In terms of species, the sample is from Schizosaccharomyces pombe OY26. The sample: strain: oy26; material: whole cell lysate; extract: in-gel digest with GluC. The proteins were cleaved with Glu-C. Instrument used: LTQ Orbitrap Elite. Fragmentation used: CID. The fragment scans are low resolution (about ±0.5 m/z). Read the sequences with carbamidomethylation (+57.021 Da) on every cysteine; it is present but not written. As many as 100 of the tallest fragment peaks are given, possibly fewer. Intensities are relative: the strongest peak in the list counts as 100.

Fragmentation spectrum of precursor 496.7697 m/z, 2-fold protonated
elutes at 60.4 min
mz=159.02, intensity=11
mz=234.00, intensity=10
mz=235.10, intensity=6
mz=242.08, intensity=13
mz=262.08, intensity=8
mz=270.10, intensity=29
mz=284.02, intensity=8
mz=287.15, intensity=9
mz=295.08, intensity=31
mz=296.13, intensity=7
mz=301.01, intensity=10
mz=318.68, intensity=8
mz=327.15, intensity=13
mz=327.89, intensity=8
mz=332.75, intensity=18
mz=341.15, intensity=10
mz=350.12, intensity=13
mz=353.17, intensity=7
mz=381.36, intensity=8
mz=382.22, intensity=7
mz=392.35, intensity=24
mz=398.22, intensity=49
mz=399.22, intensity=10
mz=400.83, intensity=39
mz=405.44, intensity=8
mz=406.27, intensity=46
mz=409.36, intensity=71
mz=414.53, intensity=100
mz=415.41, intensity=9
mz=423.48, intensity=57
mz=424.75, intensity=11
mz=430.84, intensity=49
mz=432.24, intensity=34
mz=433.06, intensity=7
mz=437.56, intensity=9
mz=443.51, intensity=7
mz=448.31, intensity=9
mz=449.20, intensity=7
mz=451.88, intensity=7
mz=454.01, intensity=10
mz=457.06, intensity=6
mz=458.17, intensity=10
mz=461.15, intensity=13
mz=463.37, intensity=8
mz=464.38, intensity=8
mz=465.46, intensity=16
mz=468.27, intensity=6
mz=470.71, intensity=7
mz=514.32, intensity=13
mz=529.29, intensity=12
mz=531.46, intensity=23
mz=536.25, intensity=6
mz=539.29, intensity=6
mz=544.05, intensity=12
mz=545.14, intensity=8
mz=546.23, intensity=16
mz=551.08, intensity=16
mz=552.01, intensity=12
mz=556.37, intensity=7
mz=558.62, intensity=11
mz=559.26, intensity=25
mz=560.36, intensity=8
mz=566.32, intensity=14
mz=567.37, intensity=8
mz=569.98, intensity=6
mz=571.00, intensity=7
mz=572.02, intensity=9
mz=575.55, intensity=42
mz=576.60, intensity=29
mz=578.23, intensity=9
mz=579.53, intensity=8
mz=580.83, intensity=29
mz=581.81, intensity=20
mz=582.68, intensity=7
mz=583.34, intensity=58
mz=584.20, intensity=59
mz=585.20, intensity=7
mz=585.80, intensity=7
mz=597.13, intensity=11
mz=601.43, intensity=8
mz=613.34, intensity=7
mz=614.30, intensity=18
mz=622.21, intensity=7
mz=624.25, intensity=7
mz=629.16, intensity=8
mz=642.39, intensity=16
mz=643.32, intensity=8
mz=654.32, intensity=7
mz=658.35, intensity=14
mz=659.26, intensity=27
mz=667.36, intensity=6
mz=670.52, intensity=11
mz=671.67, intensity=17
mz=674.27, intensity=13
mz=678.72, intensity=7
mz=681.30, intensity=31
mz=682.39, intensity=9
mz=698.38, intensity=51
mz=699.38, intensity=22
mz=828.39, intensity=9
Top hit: RIKWNFE [firm]
Backbone bonds with an ion: 4 of 6
Source protein: Glutathione peroxidase-like peroxiredoxin gpx1 (gpx1, O59858)
Location: 121-127
Measured neutral mass: 991.525 Da
Order not fixed by the main ion series: R1-I2, F6-E7
Interpreted peaks: 159.02 = imm(W), 242.08 = a2, 270.10 = b2, 295.08 = y2, 398.22 = b3, 399.22 = b3 isotope, 566.32 = b4-H2O, 584.20 = b4, 585.20 = b4 isotope, 681.30 = b5-NH3, 682.39 = b5-NH3 isotope, 698.38 = b5, 699.38 = b5 isotope, 828.39 = b6-NH3